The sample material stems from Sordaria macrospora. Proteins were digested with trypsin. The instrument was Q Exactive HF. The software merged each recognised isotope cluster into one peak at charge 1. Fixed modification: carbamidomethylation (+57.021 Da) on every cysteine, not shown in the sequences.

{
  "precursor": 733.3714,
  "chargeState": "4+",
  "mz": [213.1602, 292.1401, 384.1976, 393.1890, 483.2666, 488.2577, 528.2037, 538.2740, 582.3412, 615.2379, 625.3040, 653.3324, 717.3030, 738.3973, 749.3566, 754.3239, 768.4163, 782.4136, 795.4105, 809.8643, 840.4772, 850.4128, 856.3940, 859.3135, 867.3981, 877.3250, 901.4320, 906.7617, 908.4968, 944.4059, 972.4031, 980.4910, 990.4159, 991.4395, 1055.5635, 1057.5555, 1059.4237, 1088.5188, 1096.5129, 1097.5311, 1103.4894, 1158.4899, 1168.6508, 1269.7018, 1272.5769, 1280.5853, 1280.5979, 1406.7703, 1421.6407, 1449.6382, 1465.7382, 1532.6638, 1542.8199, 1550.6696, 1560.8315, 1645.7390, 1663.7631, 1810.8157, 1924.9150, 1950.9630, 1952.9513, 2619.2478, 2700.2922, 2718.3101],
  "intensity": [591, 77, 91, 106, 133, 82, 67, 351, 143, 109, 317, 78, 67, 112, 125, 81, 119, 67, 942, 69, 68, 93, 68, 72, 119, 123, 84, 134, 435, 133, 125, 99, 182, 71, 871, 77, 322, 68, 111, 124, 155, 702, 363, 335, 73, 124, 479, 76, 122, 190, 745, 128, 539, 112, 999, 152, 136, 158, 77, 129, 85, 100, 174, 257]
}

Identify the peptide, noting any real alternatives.
1. VLVDESLSHSSTDPGHTIFLGLSPHER (prob. 0.99)

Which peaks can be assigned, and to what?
{"538.2740": "y4", "625.3040": "y5", "738.3973": "y6", "795.4105": "y7", "908.4968": "y8", "1055.5635": "y9", "1168.6508": "y10", "1269.7018": "y11", "1406.7703": "y12", "1560.8315": "y14", "1950.9630": "y18", "2619.2478": "y24", "2718.3101": "y25", "213.1602": "b2", "1542.8199": "y14-H2O", "2700.2922": "y25-H2O", "1465.7382": "precursor^2", "292.1401": "internal-PGH", "393.1890": "internal-PGHT"}